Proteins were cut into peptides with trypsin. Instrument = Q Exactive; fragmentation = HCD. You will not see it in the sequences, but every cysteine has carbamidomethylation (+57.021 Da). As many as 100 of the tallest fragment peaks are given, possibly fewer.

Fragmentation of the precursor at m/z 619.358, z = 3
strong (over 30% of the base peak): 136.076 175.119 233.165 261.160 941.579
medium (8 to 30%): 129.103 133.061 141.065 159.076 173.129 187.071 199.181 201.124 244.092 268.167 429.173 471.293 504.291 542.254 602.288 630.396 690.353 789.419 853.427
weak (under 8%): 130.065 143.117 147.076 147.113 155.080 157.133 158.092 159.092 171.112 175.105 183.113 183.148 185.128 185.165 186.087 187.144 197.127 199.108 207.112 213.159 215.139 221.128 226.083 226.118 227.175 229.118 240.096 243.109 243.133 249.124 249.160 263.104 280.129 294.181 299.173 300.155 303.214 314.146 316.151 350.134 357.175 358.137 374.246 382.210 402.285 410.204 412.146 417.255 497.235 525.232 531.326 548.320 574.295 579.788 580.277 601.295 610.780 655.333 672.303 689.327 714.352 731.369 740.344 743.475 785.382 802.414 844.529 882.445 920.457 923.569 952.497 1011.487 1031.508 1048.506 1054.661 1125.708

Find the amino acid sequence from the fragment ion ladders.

The neutral mass calculated from the precursor m/z 619.358 and charge 3+ is 1855.052 Da.

y ions in order from the C-terminus, measured from water plus a proton (19.018):
y1 175.119: +156.101 = R
y2 303.214: +128.095 = K
y3 402.285: +99.071 = V
y4 531.326: +129.041 = E
y5 630.396: +99.070 = V
y6 743.475: +113.079 = L/I
y7 844.529: +101.054 = T
y8 941.579: +97.050 = P
y9 1054.661: +113.082 = L/I
y10 1125.708: +71.047 = A
Going from the last y ion to the whole peptide (MH+): 730.35 = a gap, not read here

b series | from N-terminus | start H+ (1.007):
b2 261.160: +260.153 = a gap that fits F + L/I (order open)
b3 374.246: +113.086 = L/I
b? 731.369: +357.123 = a gap, not read here
b? 802.414: +71.045 = A

That gives [260.153]L[357.123]ALPTLVEVKR; these steps do not settle the rest. L = Leu or Ile.

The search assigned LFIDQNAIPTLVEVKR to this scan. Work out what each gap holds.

260.153 = LF (calculated 260.152)
357.123 = DQN (calculated 357.128)
Its calculated mass is 1855.057 Da, and the precursor gives 1855.052.

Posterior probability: 99%
Marked peaks: 158.092 (y1-NH3), 175.119 (y1), 233.165 (a2), 261.160 (b2), 299.173 (internal NAI), 303.214 (y2), 314.146 (internal QNA), 357.175 (internal IDQ), 358.137 (internal DQN), 374.246 (b3), 402.285 (y3), 429.173 (internal DQNA), 471.293 (y8²⁺), 531.326 (y4), 630.396 (y5), 714.352 (b6-NH3), 731.369 (b6), 743.475 (y6), 785.382 (b7-NH3), 802.414 (b7), 844.529 (y7), 923.569 (y8-H2O), 941.579 (y8), 1054.661 (y9), 1125.708 (y10)